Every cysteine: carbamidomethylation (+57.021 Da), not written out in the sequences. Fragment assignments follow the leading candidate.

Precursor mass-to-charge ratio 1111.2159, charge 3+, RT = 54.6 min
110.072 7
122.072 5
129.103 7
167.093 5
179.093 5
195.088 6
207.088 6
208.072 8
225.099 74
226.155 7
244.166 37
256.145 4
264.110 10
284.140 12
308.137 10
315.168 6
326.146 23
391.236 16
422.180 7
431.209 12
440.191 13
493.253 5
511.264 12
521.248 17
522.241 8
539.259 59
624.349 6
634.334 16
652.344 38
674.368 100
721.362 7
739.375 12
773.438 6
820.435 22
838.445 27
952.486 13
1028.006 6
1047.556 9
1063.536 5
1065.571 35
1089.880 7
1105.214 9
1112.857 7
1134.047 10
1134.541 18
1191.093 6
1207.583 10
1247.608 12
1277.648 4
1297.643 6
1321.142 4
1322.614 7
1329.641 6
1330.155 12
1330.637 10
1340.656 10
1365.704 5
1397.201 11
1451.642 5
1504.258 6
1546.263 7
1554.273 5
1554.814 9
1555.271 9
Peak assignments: y2 +PK = 244.166, y3 +F = 391.236, y5 +PW = 674.368, y6 +V = 773.438, y10 = 1207.583, y11 +D = 1322.614, y12 +E = 1451.642, y17++ = 1028.006, y19++ +PD = 1134.047, y21++ +NL = 1247.608, y23++ +SV = 1340.656, y24++ +L = 1397.201, y27++ +TNV = 1554.273, b2 +SH = 225.099, b3 +T = 326.146, b4 +N = 440.191, b5 +V = 539.259, b6 +L = 652.344, b7 +S = 739.375, b8 +V = 838.445, b9 +N = 952.486, b10 +L = 1065.571, b12 +PD = 1277.648, b24++ = 1329.641, y1-H2O = 129.103, y2-H2O = 226.155, b2-H2O = 207.088, b3-H2O = 308.137, b4-H2O = 422.180, b5-H2O = 521.248, b6-H2O = 634.334, b7-H2O = 721.362, b8-H2O = 820.435, b10-H2O = 1047.556, b24-NH3++ = 1321.142, a5 = 511.264, a6 = 624.349, p-CH4SO+++ = 1089.880, p-H2O+++ = 1105.214, int(PW-CO) = 256.145, int(PW) = 284.140, int(TNV) = 315.168, int(PWF) = 431.209, imm. H = 110.072, y19++ iso1 = 1134.541
Candidate sequences:
1. SHTNVLSVNLPDNFTLKEDGM[Oxidation]ETVPWFPK | almost certain, 99%
Modified residues: oxidation on M21; Monoisotopic mass: 3330.6231 Da; Mass error: +0.8 ppm; Protein: Tryptophan 5-hydroxylase 1 (TPH1, P17752); Residues whose order the peaks leave open: S1-H2, P11-D12, N13-K17, G20-T23, P25-W26, P28-K29

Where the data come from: Taxonomy: Homo sapiens. Protease used: trypsin. For these spectra the fragmentation method was HCD.